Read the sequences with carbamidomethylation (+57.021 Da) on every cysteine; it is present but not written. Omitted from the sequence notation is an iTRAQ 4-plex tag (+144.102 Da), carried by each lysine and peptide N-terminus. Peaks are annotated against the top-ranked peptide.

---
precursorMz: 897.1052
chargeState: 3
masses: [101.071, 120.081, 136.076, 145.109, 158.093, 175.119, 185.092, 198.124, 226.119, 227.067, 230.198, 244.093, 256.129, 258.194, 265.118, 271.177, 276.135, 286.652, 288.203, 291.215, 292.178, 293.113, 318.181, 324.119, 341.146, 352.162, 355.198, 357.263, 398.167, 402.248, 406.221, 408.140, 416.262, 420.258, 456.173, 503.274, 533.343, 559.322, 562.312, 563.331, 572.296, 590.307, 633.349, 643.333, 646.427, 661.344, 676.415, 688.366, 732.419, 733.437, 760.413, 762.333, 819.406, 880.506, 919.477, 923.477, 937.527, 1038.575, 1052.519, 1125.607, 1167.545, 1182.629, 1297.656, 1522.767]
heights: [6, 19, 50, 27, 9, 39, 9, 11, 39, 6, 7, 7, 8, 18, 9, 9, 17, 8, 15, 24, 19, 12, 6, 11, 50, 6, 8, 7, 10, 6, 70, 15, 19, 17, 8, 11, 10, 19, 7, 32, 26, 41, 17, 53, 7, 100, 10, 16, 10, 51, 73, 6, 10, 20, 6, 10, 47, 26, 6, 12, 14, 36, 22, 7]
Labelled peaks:
y1+ +R	175.119
y2+ +I	288.203
y3+ +Q	416.262
y4+ +F	563.331
y5+ +L	676.415
y6+ +G	733.437
y7+ +F	880.506
y8+ +G	937.527
y9+ +T	1038.575
y10+ +S	1125.607
y11+ +G	1182.629
y12+ +D	1297.656
y14+ +PQ	1522.767
y15++ +D	819.406
b1+ +F	292.178
b2+ +N	406.221
b3+ +P	503.274
b4+ +S	590.307
b5+ +A	661.344
b6+ +V	760.413
b7+ +Y	923.477
b8+ +E	1052.519
b9+ +D	1167.545
y1-NH3+	158.093
y2-NH3+	271.177
b4-H2O+	572.296
b5-H2O+	643.333
a4+	562.312
a5+	633.349
a6+	732.419
int PS	185.092
int PQ-CO	198.124
int PQ	226.119
int QD	244.093
int PSA	256.129
int YE-CO	265.118
int FQ	276.135
int YE	293.113
int FGL	318.181
int DPQ	341.146
int PSAV	355.198
int PQDG	398.167
int YED	408.140
int DPQD	456.173
imm. Q	101.071
imm. F	120.081
imm. Y	136.076
cleaved tag	145.109
Candidate: FNPSAVYEDPQDGSTGFGLFQIR, probability 0.99
Modifications: only the fixed ones | Elemental formula: C119[13C]3H177N30[15N]O38 | Precursor error: -0.2 ppm | Explained intensity: 87% | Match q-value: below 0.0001 | Protein match: Lysozyme-like protein 4 (Lyzl4, Q9D925) | Location: 57-79 | Protein's organism: Mus musculus | Order not fixed by the main ion series: P10-Q11

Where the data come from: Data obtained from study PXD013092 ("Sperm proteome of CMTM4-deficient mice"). Sampled organism(s): Mus musculus. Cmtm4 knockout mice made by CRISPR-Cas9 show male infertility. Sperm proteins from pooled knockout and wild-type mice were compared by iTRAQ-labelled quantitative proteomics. The peptides result from digestion with trypsin. Instrument used: Q Exactive.